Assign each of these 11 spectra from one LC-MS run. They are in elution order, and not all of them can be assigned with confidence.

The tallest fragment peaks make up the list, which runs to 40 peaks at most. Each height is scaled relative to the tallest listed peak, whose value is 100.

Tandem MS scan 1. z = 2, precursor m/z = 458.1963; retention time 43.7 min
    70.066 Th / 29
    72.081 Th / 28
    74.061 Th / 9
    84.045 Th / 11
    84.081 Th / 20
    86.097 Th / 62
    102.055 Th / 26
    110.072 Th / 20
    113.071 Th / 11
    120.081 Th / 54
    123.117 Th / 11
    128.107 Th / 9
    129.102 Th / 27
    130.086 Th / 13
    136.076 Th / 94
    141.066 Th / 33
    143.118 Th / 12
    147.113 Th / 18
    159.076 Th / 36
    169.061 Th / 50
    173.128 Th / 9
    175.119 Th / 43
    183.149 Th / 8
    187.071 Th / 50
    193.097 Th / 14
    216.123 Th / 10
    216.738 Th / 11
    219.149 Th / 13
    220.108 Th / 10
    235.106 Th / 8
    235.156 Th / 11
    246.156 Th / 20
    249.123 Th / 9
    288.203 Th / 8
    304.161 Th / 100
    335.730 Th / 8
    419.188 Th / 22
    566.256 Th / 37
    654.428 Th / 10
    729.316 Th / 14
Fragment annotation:
175.119 y1
304.161 y2
419.188 y3
566.256 y4
729.316 y5
187.071 b2
169.061 b2-H2O
102.055 a1
159.076 a2
84.045 Imm-E-H2O
120.081 Imm-F
136.076 Imm-Y
ID: [Acetyl]-SGYFDER - 0.90
Molecular formula: C40H54N10O15
Share of listed intensity explained: 54%
Protein match: Creatine kinase U-type, mitochondrial (Ckmt1, P30275)
Residues: 152-158
Protein's organism: Mus musculus

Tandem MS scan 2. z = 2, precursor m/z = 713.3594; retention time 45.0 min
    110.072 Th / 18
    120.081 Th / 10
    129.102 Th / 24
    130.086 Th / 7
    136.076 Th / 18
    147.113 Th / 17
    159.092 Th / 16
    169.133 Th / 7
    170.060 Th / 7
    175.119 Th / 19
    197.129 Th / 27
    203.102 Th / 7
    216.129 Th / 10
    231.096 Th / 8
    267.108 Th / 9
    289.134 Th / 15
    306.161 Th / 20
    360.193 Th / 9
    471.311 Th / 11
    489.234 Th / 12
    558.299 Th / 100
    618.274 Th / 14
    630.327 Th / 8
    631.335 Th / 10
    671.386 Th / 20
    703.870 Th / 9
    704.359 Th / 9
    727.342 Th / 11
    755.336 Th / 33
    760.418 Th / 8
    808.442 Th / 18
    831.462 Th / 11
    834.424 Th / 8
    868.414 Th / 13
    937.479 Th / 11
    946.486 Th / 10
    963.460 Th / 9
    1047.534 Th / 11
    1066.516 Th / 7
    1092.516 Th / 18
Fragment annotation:
175.119 y1
558.299 y5
671.386 y6
808.442 y7
937.479 y8
1066.516 y9
197.129 b2
360.193 b3
489.234 b4
618.274 b5
755.336 b6
868.414 b7
169.133 a2
727.342 a6
704.359 p-H2O^2
267.108 EH internal
110.072 Imm-H
136.076 Imm-Y
ID: [Delta:H(2)C(2)]-LGYEEHIPGQTR - 0.90
Share of listed intensity explained: 58%
Protein match: Clustered mitochondria protein homolog (Cluh, Q5SW19)
Residues: 344-355
Protein's organism: Mus musculus

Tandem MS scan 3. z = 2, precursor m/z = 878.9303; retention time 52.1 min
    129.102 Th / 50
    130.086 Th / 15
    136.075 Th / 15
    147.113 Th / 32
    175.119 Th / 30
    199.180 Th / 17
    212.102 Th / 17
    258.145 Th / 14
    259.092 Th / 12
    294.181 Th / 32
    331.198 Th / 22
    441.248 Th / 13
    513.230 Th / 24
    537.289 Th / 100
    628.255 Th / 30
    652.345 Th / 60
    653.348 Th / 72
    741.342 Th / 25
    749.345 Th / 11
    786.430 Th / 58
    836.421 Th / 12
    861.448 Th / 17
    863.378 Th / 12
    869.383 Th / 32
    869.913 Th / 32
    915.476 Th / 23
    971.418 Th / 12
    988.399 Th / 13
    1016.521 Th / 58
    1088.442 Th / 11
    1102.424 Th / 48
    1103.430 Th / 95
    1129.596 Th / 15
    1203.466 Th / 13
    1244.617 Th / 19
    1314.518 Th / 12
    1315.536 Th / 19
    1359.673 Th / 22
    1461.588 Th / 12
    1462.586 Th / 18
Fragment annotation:
175.119 y1
786.430 y7
915.476 y8
1016.521 y9
1129.596 y10
1244.617 y11
1359.673 y12
513.230 b5
628.255 b6
741.342 b7
971.418 b9
869.913 p-H2O^2
ID: [Delta:H(2)C(2)]-AGDKDDITEPAVC[Carbamidomethyl]ALR - 0.30; alternatively other - 0.70

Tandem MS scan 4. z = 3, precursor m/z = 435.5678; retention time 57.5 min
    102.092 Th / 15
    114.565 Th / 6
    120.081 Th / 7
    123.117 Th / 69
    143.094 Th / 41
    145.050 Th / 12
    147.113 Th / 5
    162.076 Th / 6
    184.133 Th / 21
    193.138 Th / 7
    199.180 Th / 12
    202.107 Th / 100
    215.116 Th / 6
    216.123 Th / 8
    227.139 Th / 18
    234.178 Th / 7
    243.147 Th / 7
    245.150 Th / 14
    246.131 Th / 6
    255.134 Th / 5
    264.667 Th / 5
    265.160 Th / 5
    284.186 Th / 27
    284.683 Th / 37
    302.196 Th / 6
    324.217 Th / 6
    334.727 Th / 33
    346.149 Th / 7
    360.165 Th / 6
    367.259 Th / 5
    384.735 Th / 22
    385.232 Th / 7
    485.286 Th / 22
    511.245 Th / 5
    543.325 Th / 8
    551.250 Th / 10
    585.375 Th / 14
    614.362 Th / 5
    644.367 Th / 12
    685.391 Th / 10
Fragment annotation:
147.113 y1
551.250 y5
511.245 b5-NH3
ID: KDIGNIISDAMK - 0.40; alternatively other - 0.60

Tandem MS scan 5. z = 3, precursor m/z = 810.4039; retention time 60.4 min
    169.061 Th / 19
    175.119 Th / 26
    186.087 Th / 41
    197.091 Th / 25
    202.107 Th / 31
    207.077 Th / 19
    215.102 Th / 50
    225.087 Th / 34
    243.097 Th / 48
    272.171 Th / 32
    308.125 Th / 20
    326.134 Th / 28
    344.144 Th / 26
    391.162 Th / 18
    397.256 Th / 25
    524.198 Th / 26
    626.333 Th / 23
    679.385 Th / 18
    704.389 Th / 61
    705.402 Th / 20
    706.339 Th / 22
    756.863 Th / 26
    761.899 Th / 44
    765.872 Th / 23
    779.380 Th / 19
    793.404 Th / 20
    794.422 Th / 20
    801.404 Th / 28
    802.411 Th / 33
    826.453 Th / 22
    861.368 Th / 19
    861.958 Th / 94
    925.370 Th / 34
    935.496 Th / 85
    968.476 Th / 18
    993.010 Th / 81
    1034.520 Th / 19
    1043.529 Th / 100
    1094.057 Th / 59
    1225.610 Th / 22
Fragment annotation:
397.256 y3
626.333 y6
704.389 y13^2
761.899 y14^2
861.958 y16^2
935.496 y17^2
993.010 y18^2
1043.529 y19^2
1094.057 y20^2
243.097 b2
344.144 b3
1034.520 y19-H2O^2
225.087 b2-H2O
326.134 b3-H2O
215.102 a2
ID: [Acetyl]-EATTDFTVDSRPLTQVGGDHIK - 0.35; alternatively other - 0.65

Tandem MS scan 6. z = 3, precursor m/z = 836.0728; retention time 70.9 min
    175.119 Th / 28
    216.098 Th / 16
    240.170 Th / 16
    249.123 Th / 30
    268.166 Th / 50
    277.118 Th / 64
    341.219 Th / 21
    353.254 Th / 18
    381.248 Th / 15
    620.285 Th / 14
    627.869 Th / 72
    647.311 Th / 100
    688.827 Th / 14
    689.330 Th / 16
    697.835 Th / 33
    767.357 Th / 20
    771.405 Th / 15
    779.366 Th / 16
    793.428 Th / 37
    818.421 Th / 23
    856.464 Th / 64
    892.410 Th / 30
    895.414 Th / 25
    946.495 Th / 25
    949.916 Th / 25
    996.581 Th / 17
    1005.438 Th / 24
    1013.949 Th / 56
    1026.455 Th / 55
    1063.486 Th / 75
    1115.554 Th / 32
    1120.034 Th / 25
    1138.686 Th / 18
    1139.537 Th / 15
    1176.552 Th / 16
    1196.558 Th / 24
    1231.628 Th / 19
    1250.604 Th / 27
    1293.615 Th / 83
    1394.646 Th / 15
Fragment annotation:
175.119 y1
892.410 y14^2
949.916 y15^2
1013.949 y16^2
1063.486 y17^2
1120.034 y18^2
268.166 b3
381.248 b4
1005.438 y16-NH3^2
240.170 a3
353.254 a4
341.219 LVQ internal
ID: GPLLVQDVVFTDEM[Dioxidation]AHFDRER - 0.30; alternatively other - 0.70

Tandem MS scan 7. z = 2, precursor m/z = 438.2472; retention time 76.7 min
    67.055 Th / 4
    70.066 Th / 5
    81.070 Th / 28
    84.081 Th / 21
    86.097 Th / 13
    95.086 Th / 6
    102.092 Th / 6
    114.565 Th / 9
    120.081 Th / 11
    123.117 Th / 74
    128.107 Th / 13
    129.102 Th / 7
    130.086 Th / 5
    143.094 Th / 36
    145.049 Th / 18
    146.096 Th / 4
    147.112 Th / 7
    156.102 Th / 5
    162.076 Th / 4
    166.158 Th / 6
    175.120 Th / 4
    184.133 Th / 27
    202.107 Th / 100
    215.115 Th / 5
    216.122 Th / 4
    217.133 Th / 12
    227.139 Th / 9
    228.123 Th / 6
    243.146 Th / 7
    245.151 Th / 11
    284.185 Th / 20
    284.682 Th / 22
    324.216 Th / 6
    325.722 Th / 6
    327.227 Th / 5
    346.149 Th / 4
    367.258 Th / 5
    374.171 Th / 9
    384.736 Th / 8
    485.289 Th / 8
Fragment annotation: no ion series assigned
ID: no peptide assigned

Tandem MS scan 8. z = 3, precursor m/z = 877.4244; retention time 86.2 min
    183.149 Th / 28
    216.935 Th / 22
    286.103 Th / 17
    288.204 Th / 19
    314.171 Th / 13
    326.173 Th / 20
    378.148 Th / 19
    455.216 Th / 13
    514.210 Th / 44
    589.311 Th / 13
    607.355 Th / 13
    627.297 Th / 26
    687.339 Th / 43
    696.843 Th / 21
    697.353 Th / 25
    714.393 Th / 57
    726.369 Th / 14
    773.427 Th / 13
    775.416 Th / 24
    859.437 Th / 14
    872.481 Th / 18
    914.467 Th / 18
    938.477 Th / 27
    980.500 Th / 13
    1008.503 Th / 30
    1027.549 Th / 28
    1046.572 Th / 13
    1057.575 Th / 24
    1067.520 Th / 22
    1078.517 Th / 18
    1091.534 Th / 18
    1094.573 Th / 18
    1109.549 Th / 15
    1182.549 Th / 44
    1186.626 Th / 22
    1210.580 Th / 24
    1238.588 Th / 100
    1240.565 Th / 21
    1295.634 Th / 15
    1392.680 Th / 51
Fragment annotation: no ion series assigned
ID: unidentified

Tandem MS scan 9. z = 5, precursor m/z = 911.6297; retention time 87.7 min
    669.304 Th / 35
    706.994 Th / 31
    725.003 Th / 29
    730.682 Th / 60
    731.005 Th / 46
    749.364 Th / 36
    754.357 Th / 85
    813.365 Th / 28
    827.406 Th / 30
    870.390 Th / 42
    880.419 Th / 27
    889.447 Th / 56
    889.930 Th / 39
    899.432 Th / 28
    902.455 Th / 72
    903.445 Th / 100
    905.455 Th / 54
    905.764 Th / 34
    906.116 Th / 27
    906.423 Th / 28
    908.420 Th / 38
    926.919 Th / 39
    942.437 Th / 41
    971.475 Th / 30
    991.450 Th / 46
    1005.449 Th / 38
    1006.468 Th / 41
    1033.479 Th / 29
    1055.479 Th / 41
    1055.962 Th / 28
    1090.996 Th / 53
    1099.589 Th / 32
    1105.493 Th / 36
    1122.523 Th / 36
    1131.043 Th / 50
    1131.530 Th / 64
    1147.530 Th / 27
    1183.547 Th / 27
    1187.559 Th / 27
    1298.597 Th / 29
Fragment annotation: no ion series assigned
ID: no reliable match

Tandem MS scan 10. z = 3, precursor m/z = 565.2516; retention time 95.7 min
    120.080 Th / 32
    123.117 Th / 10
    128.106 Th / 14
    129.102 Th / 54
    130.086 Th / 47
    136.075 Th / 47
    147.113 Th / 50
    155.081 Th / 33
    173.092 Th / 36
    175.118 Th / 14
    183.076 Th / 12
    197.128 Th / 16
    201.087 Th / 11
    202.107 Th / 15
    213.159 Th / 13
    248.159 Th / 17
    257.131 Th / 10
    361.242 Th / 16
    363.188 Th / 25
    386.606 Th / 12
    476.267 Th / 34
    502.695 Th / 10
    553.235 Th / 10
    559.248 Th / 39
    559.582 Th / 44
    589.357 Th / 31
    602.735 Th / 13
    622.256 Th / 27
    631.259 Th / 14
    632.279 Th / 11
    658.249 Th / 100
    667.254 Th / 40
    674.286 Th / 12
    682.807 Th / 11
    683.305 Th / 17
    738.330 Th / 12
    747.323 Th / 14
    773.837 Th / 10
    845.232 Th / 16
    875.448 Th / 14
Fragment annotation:
147.113 y1
248.159 y2
361.242 y3
632.279 y10^2
682.807 y11^2
747.323 y12^2
201.087 b2
129.102 y1-H2O
130.086 y1-NH3
674.286 y11-NH3^2
738.330 y12-H2O^2
773.837 y13-H2O^2
183.076 b2-H2O
173.092 a2
559.248 p-H2O^3
559.582 p-NH3^3
120.080 Imm-F
683.305 y11^2 isotope
ID: EAETFPFNPFDLTK plus a calcium ion in place of two protons (+37.947 Da), site not determined - 0.40; alternatively other - 0.60

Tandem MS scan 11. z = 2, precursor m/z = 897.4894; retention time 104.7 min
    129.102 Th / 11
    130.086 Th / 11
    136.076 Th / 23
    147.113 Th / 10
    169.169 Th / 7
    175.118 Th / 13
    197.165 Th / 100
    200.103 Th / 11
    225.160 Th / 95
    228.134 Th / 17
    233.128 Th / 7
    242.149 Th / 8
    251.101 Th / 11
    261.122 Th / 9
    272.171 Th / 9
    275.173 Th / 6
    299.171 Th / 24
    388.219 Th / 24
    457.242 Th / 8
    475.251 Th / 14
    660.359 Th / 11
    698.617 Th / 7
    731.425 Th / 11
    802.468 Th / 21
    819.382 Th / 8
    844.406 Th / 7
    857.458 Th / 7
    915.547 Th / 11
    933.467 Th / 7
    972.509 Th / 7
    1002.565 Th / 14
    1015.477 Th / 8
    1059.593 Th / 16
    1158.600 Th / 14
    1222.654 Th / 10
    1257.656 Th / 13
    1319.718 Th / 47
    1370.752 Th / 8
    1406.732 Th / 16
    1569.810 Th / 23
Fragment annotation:
147.113 y1
275.173 y2
731.425 y6
802.468 y7
915.547 y8
1002.565 y9
1059.593 y10
1222.654 y11
1319.718 y12
660.359 y12^2
1569.810 y14
225.160 b2
388.219 b3
475.251 b4
1406.732 b13
129.102 y1-H2O
130.086 y1-NH3
457.242 b4-H2O
197.165 a2
233.128 PY-CO internal
242.149 LQ internal
251.101 YS internal
261.122 PY internal
136.076 Imm-Y
ID: [Delta:H(2)C(2)]-VVYSPYGSLATEILQK - 0.80; alternatively other - 0.20

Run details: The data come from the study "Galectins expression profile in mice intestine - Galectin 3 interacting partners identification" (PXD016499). This one is from Mus musculus. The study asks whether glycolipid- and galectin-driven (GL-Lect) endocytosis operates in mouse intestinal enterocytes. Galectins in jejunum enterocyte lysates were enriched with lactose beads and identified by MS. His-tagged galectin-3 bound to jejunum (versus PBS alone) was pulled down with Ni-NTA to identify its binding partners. Sample details: strain: C57BL/6; material: jejunum enterocytes. Protease: trypsin. Fragmentation technique: HCD.